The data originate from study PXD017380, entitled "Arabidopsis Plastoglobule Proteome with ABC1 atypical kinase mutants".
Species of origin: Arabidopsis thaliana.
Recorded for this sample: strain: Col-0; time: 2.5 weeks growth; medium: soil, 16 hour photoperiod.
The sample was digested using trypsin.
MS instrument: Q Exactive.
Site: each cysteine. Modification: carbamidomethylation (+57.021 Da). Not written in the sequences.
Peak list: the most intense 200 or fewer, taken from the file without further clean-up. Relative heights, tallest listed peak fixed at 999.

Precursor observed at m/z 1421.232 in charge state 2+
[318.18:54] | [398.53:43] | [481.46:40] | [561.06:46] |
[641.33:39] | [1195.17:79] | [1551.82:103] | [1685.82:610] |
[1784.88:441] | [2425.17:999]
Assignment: IGFVPEEATIVGNTCLYGATGGQIFAR
Certainty: 60%
Could also be: something unlisted, 40%
Precursor neutral mass: 2840.449 Da
Annotated peaks: 2425.17: y23, 1685.82: y16, 1784.88: y17, 318.18: b3